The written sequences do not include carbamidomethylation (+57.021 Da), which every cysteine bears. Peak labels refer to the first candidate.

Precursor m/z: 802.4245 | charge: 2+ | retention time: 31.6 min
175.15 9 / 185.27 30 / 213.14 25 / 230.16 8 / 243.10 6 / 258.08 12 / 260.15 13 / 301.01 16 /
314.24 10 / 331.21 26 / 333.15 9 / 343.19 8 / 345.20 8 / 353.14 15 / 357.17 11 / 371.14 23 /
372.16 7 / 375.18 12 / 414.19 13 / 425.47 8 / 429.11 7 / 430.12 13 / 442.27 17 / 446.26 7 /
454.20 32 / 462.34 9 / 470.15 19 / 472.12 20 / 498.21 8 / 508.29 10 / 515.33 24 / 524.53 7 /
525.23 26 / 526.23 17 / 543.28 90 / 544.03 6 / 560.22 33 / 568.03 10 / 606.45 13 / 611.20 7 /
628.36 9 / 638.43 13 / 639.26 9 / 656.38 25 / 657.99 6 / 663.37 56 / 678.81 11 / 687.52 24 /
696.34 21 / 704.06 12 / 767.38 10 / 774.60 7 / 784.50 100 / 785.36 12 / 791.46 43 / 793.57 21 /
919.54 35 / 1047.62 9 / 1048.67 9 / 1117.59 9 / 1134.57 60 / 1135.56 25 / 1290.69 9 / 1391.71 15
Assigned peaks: y1 +R at 175.15; y3 +SL at 375.18; y4 +S at 462.34; y6 +GS at 606.45; y7 +G at 663.37; y8 +Q at 791.46; y9 +Q at 919.54; y10 +Q at 1047.62; y10²⁺ at 524.53; y11 +S at 1134.57; y11²⁺ at 568.03; y13 +GV at 1290.69; y14 +T at 1391.71; y14²⁺ at 696.34; b2 +LV at 213.14; b3 +T at 314.24; b4 +G at 371.14; y3-H2O at 357.17; y11-NH3 at 1117.59; y14-H2O²⁺ at 687.52; b4-H2O at 353.14; a2 at 185.27; a4 at 343.19; a5 at 442.27; precursor-H2O²⁺ at 793.57; b4 iso1 at 372.16; y11 iso1 at 1135.56
Proposed sequence: LVTGVSQQQGGSSSLR (confidence 0.99)
PTMs: none
Elemental formula: C65H114N22O25
Monoisotopic mass: 1602.8325 Da
Matched intensity: 45%
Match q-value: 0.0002
Observed mass: 1602.834 Da
Order not fixed by the main ion series: L1-V2, G11-S12, S14-L15

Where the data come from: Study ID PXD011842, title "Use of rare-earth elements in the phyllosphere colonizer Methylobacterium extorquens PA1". Species: Methylorubrum extorquens PA1. The sample: strain: PA1; material: bacterial cells. Digestion enzyme: trypsin. Acquisition: HCD on Orbitrap Fusion. Expect fragment mass errors of up to 0.5 m/z.